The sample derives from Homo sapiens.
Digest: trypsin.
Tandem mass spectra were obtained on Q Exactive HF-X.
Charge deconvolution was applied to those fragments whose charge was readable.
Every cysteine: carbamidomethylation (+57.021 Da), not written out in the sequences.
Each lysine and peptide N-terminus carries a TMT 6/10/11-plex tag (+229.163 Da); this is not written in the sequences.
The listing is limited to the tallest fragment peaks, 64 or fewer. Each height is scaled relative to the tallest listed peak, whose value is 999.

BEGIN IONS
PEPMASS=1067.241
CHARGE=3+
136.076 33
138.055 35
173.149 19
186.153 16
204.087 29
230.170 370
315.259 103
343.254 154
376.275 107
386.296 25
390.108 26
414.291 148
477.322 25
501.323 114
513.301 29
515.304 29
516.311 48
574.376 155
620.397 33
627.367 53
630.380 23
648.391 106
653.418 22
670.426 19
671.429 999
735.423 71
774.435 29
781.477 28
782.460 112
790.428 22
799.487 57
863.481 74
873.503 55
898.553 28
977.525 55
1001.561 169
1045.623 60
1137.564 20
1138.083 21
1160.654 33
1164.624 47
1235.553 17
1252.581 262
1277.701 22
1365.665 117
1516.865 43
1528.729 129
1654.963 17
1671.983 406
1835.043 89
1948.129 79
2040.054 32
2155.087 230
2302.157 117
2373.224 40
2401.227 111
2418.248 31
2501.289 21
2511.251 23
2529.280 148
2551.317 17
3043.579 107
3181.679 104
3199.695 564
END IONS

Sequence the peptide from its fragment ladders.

The neutral mass calculated from the precursor m/z 1067.241 and charge 3+ is 3198.701 Da.

y ions: C-terminus first, starting mass water plus a proton (19.018):
y1 376.275: +357.257 = K(+229.16)
y2 477.322: +101.047 = T
y3 574.376: +97.054 = P
y4 671.429: +97.053 = P
y5 799.487: +128.058 = Q
y6 898.553: +99.066 = V
y7 1045.623: +147.070 = F
y8 1160.654: +115.031 = D
y(n) 1671.983: +511.329 = a gap of unknown composition
y(n) 1835.043: +163.060 = Y
y(n) 1948.129: +113.086 = L/I
From the end of the y ladder to the whole peptide (MH+): 1251.58 = a gap of unknown composition

For the b series, read from the N-terminus and start from a proton (1.007):
b1 343.254: +342.247 = L/I with the terminal +229.16
b2 414.291: +71.037 = A
b3 501.323: +87.032 = S
b4 648.391: +147.068 = F
b5 735.423: +87.032 = S
b6 863.481: +128.058 = Q
b7 977.525: +114.044 = N
b8 1137.564: +160.039 = C(+57.02)
b9 1252.581: +115.017 = D
b10 1365.665: +113.084 = L/I
b11 1528.729: +163.064 = Y
b(n) 2040.054: +511.325 = a gap of unknown composition
b(n) 2155.087: +115.033 = D
b(n) 2302.157: +147.070 = F
b(n) 2401.227: +99.070 = V
b(n) 2529.280: +128.053 = Q

That gives LASFSQNCDLY[511.325]DFVQPPTK; these steps do not settle the rest. Leu and Ile weigh the same, so both are written L.

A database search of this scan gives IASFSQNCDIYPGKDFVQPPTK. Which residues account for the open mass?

511.325 = PGK[TMT6plex] (calculated 511.332)
The peptide's calculated mass is 3198.699 Da.

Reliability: firm
Fragment ions: immonium Y (136.076); tag ion (230.170); a1 (315.259); b1 (343.254); y1 (376.275); a2 (386.296); internal NCD (390.108); b2 (414.291); y2 (477.322); b3 (501.323); y3 (574.376); a4 (620.397); internal PGKD (627.367); b4-H2O (630.380); b4 (648.391); y4-H2O (653.418); y4 (671.429); b5 (735.423); internal PGKDF (774.435); y5-H2O (781.477); y5-NH3 (782.460); y5 (799.487); b6 (863.481); internal PGKDFV (873.503); y6 (898.553); b7 (977.525); y7 (1045.623); b8 (1137.564); y8 (1160.654); b9-NH3 (1235.553); b9 (1252.581); b10 (1365.665); b11 (1528.729); y11-NH3 (1654.963); y11 (1671.983); y12 (1835.043); y13 (1948.129); b14 (2040.054); b15 (2155.087); b16 (2302.157); a17 (2373.224); b17 (2401.227); a18 (2501.289); b18-H2O (2511.251); b18 (2529.280); precursor (3199.695)